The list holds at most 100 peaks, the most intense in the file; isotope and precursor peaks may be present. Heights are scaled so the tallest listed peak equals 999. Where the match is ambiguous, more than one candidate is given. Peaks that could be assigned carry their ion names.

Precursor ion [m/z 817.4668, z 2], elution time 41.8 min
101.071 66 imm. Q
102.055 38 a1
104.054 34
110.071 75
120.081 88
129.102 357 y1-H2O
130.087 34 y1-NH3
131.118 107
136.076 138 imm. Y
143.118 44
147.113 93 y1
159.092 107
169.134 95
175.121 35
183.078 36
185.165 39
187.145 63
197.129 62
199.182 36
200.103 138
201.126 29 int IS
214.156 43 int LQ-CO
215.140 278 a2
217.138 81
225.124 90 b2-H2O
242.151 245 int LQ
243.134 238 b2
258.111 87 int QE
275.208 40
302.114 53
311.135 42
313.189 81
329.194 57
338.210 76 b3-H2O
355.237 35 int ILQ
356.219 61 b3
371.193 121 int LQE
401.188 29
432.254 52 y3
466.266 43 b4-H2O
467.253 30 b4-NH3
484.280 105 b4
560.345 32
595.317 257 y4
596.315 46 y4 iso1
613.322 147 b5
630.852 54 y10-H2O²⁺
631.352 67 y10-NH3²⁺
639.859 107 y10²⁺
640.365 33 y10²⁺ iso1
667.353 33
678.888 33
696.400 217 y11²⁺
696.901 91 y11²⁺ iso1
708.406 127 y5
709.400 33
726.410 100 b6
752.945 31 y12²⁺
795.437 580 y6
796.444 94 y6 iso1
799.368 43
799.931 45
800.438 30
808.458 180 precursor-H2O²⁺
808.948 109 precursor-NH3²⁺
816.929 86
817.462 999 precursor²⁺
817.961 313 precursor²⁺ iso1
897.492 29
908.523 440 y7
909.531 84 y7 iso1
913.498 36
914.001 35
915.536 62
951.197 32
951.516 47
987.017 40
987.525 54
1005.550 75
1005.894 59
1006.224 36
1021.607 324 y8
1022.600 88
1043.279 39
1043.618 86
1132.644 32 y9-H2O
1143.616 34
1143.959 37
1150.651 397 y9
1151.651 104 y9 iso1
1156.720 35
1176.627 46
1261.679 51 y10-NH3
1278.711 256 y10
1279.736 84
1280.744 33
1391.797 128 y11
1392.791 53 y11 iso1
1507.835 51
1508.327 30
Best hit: EILQELISIYREK (very strong)
Elemental formula: C74H124N18O23 | Calculated monoisotopic mass: 1632.9087 Da | Explained intensity: 74% | Cleavages seen: 11 of 12 | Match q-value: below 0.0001 | Taxon: Methanococcus maripaludis | Observed mass: 1632.919 Da | Stretches of unproven order: R11-E12

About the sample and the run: Organisms in this study: Nitratidesulfovibrio vulgaris str. Hildenborough and Methanococcus maripaludis S2. Sample details: treatment: monoculture; material: whole cells; medium: CCMA medium, anaerobic, 37 °C; time: stationary phase. Proteins were digested with trypsin. MS/MS on Orbitrap Exploris 480, fragmentation by HCD.